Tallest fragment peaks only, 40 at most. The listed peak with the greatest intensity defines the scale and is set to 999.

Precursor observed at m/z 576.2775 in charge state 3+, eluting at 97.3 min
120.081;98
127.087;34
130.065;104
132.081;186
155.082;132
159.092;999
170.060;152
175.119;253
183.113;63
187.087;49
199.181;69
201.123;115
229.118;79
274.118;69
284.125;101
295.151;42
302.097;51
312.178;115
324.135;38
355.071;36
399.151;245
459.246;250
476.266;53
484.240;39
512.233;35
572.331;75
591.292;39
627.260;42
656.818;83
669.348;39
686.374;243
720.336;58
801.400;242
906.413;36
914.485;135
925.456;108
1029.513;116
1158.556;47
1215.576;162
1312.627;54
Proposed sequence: IDWPGEDIDNIFHR
Estimated probability: 99%
PTMs: none
Chemical formula: C78H111N21O24
Error: -0.2 ppm
Intensity explained: 77%
Stretches of unproven order: I1-D2
Peaks accounted for:
120.081;98 imm. F
127.087;34 int(PG-CO)
130.065;104 none
132.081;186 none
155.082;132 int(PG)
159.092;999 imm. W
170.060;152 none
175.119;253 y1
183.113;63 none
187.087;49 none
199.181;69 none
201.123;115 a2
229.118;79 b2
274.118;69 none
284.125;101 int(PGE)
295.151;42 y2-NH3
302.097;51 int(GED)
312.178;115 y2
324.135;38 none
355.071;36 none
399.151;245 int(PGED)
459.246;250 y3
476.266;53 none
484.240;39 none
512.233;35 int(PGEDI)
572.331;75 y4
591.292;39 none
627.260;42 int(PGEDID)
656.818;83 y11++
669.348;39 y5-NH3
686.374;243 y5
720.336;58 none
801.400;242 y6
906.413;36 none
914.485;135 y7
925.456;108 none
1029.513;116 y8
1158.556;47 y9
1215.576;162 y10
1312.627;54 y11

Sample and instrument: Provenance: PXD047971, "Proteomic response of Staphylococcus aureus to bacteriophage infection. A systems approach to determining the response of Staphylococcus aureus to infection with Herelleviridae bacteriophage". The sample is from Staphylococcus aureus. Conditions of this sample: strain: SA191REV (sequence type 239); material: cells; medium: LB. The protease used was trypsin. The measurements were made on Q Exactive HF.